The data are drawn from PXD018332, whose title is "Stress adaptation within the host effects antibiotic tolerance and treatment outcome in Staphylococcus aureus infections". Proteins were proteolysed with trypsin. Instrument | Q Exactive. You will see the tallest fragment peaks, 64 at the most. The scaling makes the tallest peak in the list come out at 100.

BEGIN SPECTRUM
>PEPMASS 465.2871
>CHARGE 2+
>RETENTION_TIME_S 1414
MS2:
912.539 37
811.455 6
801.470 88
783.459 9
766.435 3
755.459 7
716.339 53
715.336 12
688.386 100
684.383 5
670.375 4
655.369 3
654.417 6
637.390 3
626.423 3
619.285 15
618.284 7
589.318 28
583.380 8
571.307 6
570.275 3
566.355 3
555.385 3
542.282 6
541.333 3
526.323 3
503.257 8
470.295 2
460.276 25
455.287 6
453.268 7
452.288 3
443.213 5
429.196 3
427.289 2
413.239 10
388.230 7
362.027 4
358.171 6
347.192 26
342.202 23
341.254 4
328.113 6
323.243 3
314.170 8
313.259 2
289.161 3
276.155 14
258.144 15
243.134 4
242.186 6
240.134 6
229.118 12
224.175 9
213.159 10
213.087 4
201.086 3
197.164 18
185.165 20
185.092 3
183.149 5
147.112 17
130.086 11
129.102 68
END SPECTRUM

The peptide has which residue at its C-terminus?
Lysine, written K.

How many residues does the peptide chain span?
8 residues in total.

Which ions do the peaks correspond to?
129.102: y(1)-H2O; 130.086: y(1)-NH3; 147.112: y(1); 185.165: int. LV-CO; 201.086: int. AE; 213.159: int. LV; 224.175: b(2)-H2O; 229.118: int. VE; 242.186: b(2); 243.134: int. EI; 258.144: y(2)-H2O; 276.155: y(2); 313.259: a(3); 314.170: int. EIA; 323.243: b(3)-H2O; 341.254: b(3); 342.202: int. LVE; 347.192: y(3); 413.239: int. VEIA; 443.213: int. EIAE; 452.288: b(4)-H2O; 453.268: b(4)-NH3; 455.287: int. LVEI; 460.276: y(4); 470.295: b(4); 555.385: a(5); 566.355: b(5)-NH3; 571.307: y(5)-H2O; 583.380: b(5); 589.318: y(5); 626.423: a(6); 637.390: b(6)-NH3; 654.417: b(6); 670.375: y(6)-H2O; 688.386: y(6); 755.459: a(7); 766.435: b(7)-NH3; 783.459: b(7); 801.470: y(7)

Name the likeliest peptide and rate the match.
KLVEIAEK
Estimated confidence: 0.99

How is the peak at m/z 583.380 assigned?
That's b(5) at m/z 583.380, in other words the first 5 residues (KLVEI), charge 1+.